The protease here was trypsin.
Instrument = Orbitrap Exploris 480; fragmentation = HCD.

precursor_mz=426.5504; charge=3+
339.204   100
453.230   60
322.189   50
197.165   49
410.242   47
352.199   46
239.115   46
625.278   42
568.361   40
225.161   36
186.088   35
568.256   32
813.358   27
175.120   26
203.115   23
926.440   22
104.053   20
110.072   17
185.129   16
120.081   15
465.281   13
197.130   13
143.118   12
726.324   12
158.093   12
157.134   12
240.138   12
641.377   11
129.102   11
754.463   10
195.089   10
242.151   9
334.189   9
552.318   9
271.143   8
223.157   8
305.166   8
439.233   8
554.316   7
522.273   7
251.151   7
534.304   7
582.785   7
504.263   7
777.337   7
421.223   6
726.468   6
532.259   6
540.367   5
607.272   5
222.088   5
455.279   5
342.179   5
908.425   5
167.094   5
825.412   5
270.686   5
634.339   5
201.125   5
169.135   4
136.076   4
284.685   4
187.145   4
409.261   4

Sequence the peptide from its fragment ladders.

Precursor neutral mass is 1276.629 Da (m/z 426.5504, charge state 3+).

y ladder as read from the C-terminus, with water plus a proton (19.018) as the base:
y1 175.120: +156.102 = R
y2 322.189: +147.069 = F
y3 453.230: +131.041 = M
y4 568.256: +115.026 = D
y5 625.278: +57.022 = G
y6 726.324: +101.046 = T
y7 813.358: +87.034 = S
y8 926.440: +113.082 = L/I
Remaining mass between the last y ion and MH+: 351.20 = a gap (residues unknown)

b-ion ladder, read starting at the N-terminus, from a single proton (1.007):
b 352.199: +351.192 = a gap (residues unknown)
b 465.281: +113.082 = L/I
b 552.318: +87.037 = S
b 825.412: +273.094 = a mass that would fit S + W
Last b ion to whole peptide (MH+, less water): 434.21 = a gap (residues unknown)

These steps get as far as [351.192]LSTGDMFR, leaving the gaps open. Leu and Ile weigh the same, so both are written L.

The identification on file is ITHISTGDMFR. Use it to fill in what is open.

ITH weighs 351.191, for the gap of 351.192.
Total: 1276.623 Da calculated, 1276.629 Da from the precursor.

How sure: firm, 99%
Ion assignments: 175.12 [y1] | 322.19 [y2] | 453.23 [y3] | 568.26 [y4] | 625.28 [y5] | 726.32 [y6] | 813.36 [y7] | 926.44 [y8] | 532.26 [y9^2] | 582.79 [y10^2] | 352.20 [b3] | 465.28 [b4] | 552.32 [b5] | 825.41 [b8] | 158.09 [y1-NH3] | 305.17 [y2-NH3] | 607.27 [y5-H2O] | 908.43 [y8-H2O] | 197.13 [b2-H2O] | 334.19 [b3-H2O] | 534.30 [b5-H2O] | 187.15 [a2] | 201.13 [internal IS] | 223.16 [internal HI-CO] | 239.12 [internal TH] | 251.15 [internal HI] | 439.23 [internal THIS] | 104.05 [immonium M] | 110.07 [immonium H] | 120.08 [immonium F]